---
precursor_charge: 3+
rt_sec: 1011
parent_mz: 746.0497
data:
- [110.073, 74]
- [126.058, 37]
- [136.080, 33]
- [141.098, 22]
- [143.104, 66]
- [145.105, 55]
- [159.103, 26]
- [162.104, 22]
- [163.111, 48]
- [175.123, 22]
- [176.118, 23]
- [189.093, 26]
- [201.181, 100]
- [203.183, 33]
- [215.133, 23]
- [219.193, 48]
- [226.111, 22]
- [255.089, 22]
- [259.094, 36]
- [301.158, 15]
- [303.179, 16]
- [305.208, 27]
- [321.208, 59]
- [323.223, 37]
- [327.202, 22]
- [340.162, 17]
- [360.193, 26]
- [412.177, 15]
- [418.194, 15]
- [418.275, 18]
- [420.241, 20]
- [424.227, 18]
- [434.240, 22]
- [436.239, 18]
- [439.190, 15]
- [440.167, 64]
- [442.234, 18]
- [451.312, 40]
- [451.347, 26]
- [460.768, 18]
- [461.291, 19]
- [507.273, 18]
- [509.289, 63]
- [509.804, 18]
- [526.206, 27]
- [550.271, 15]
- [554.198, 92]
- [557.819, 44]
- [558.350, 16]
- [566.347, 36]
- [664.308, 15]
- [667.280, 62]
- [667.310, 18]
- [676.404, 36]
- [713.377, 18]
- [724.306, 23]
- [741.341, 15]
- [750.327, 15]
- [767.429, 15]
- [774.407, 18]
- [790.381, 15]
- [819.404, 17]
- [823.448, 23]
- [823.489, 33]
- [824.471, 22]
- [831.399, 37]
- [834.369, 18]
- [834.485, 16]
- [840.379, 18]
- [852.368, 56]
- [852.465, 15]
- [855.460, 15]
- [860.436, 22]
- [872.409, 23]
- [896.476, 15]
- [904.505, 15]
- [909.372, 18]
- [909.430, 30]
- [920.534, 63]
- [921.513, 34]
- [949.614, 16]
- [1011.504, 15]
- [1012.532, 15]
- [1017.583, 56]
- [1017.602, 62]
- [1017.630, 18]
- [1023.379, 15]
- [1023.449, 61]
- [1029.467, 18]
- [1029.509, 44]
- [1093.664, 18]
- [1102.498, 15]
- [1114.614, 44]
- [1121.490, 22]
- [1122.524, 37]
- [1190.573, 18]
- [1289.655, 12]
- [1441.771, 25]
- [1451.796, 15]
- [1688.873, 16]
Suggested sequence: [Acetyl]-MEHNLGQGNVPPPGSIDK[iTRAQ8plex]
Conf.: confident
Modified residues: acetylation on the N-terminus and an iTRAQ 8-plex tag on K18; Elemental formula: C89[13C]7H154N27[15N]O31S; Theoretical neutral mass: 2235.1261 Da; Mass error: +0.5 ppm; Intensity explained: 29%; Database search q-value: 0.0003; Neutral mass: 2235.127 Da; Stretches of unproven order: M1-H3, G14-I16
What each peak is: 110.07 is immonium H, 440.17 is b3, 451.31 is y1, 460.77 is y6++, 509.29 is y7++, 526.21 is a4, 554.20 is b4, 557.82 is y8++, 566.35 is y2, 667.28 is b5, 724.31 is b6, 823.49 is y5, 834.37 is b7-H2O, 852.37 is b7, 909.37 is b8, 920.53 is y6, 1017.58 is y7, 1023.45 is b9

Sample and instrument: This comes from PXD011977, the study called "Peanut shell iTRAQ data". Origin (species): Arachis hypogaea. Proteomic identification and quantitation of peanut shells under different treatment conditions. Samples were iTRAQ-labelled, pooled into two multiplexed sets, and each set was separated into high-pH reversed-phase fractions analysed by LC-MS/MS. The sample: run type: fraction series; material: shell; extract: high-pH reversed-phase peptide fraction; itraq channels: mixed treatment conditions. Proteins were proteolysed with trypsin. Source instrument: TripleTOF 5600.